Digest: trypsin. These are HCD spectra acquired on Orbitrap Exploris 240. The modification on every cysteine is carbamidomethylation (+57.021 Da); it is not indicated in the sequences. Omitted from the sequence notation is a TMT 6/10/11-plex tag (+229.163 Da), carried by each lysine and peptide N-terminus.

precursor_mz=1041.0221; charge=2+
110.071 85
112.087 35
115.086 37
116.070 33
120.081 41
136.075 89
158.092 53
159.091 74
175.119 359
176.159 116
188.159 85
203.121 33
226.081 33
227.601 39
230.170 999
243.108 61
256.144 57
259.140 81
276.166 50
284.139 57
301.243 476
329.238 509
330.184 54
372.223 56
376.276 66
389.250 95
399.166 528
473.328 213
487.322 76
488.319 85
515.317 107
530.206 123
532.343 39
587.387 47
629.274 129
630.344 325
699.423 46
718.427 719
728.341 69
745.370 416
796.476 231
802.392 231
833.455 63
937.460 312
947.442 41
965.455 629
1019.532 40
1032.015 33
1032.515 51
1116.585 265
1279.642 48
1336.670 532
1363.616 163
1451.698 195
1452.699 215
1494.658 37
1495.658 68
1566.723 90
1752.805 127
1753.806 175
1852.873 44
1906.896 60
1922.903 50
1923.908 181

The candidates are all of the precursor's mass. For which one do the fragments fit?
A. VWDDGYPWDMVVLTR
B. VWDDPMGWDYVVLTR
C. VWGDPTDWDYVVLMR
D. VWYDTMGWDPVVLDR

(A)

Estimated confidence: firm
Annotated peaks:
| m/z | ion |
|---|---|
| 112.087 | imm. R-17 |
| 136.075 | imm. Y |
| 158.092 | y1-17 |
| 159.091 | imm. W |
| 175.119 | y1 |
| 230.170 | tag ion |
| 256.144 | int. PW-28 |
| 259.140 | y2-17 |
| 276.166 | y2 |
| 284.139 | int. PW |
| 301.243 | a1 |
| 329.238 | b1 |
| 330.184 | int. MVV |
| 372.223 | y3-17 |
| 389.250 | y3 |
| 399.166 | int. PWD |
| 487.322 | a2 |
| 488.319 | y4 |
| 515.317 | b2 |
| 530.206 | int. PWDM |
| 587.387 | y5 |
| 629.274 | int. PWDMV |
| 630.344 | b3 |
| 718.427 | y6 |
| 728.341 | int. PWDMVV |
| 745.370 | b4 |
| 802.392 | b5 |
| 833.455 | y7 |
| 937.460 | a6 |
| 947.442 | b6-18 |
| 965.455 | b6 |
| 1019.532 | y8 |
| 1032.015 | parent-18^2 |
| 1032.515 | parent-17^2 |
| 1116.585 | y9 |
| 1279.642 | y10 |
| 1336.670 | y11 |
| 1363.616 | b9 |
| 1451.698 | y12 |
| 1452.699 | y12 iso1 |
| 1494.658 | b10 |
| 1566.723 | y13 |
| 1752.805 | y14 |
| 1753.806 | y14 iso1 |